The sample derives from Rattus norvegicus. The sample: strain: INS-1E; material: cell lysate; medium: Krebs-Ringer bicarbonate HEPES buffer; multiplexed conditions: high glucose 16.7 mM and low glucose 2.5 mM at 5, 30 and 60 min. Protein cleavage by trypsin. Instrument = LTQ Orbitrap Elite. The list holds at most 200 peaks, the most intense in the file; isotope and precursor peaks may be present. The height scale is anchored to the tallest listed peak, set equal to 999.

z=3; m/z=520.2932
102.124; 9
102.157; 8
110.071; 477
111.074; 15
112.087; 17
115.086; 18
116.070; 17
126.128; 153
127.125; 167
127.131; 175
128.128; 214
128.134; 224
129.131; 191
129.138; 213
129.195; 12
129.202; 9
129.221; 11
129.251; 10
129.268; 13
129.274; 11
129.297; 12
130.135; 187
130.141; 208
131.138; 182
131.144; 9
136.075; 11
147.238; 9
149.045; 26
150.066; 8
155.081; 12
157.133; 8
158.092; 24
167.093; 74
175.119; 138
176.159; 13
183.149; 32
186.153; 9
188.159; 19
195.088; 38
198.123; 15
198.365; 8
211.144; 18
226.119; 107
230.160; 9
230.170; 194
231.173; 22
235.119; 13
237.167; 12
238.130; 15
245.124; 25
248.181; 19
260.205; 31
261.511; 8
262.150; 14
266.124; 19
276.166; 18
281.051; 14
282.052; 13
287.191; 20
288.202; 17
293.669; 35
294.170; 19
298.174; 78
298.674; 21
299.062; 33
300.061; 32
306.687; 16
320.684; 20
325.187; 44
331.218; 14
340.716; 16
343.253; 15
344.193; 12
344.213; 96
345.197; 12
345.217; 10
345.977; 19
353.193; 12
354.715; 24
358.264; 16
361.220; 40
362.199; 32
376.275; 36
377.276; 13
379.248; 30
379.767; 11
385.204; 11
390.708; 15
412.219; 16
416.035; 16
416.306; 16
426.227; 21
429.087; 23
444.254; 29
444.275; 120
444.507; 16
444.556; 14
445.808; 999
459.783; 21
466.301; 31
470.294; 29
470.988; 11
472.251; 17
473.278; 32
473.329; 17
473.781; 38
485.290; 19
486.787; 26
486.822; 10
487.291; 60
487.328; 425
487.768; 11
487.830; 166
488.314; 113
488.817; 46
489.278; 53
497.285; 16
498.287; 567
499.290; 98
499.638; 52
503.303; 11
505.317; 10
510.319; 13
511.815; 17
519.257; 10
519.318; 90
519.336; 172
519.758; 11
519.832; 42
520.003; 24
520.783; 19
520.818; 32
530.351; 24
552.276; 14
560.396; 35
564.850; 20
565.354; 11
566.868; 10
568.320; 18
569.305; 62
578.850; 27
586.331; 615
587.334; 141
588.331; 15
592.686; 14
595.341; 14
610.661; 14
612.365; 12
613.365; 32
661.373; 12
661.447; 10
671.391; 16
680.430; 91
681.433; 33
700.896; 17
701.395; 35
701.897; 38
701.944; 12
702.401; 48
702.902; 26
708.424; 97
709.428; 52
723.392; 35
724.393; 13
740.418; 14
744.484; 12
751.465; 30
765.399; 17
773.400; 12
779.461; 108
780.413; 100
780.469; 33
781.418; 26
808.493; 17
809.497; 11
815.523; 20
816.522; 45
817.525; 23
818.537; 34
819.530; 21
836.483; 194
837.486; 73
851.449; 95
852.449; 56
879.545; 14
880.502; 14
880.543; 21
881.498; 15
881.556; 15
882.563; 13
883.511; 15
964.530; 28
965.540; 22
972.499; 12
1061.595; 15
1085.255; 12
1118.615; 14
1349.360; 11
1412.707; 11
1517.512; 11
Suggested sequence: [+229.1629]-GGPGPLAGHPQVSR, 0.99
Modifications: a TMT 6/10/11-plex tag on the N-terminus | Formula: C65[13C]4H112N21[15N]O19 | Monoisotopic mass: 1557.8579 Da | Protein: Protein transport protein Sec31A (Sec31a, Q9Z2Q1) | Residues: 812-825 | Species: Rattus norvegicus | Measured neutral mass: 1557.858 Da | Residues the ladder does not order: none
Fragment matches: y5 586.33, b4 498.29, Imm-H 110.07, reporter 128.13, reporter 128.13, reporter 129.14, reporter 130.14, tag ion 230.17, b8 836.48, reporter 129.13, reporter 130.14, reporter 131.14, reporter 127.13, reporter 127.13, reporter 126.13, y5 M+1 587.33, y1 175.12, b7 779.46, internal-PQ 226.12, y7 780.41, b4 M+1 499.29, b6 708.42, b2 344.21, y8 851.45, a6 680.43, internal-GH-CO 167.09, b8 M+1 837.49, y5-NH3 569.31, y8 M+1 852.45, y4 489.28, b6 M+1 709.43, internal-PQV 325.19, y3 361.22, internal-GH 195.09, y5++ 293.67, y6 723.39, b7 M+1 780.47, a6 M+1 681.43, internal-PL-CO 183.15, y6++ 362.20, a7 751.47, a4 470.29, y9 964.53, y7 M+1 781.42, y2-NH3 245.12, y1-NH3 158.09, tag ion M+1 231.17, y9 M+1 965.54, y8++ 426.23, b1 287.19, y5++ M+1 294.17, internal-AGH 266.12, y5-H2O 568.32, internal-PL 211.14, Imm-R-NH3 112.09, y4-NH3 472.25, a8 808.49, internal-PQVS 412.22, Imm-H M+1 111.07, y7++ 390.71, internal-PQ-CO 198.12, y11 1118.62, b5 595.34, y2 262.15, y6 M+1 724.39, internal-HP 235.12, y6-H2O++ 353.19, y3-NH3 344.19, internal-GP 155.08, a8 M+1 809.50, b2 M+1 345.22, reporter 131.14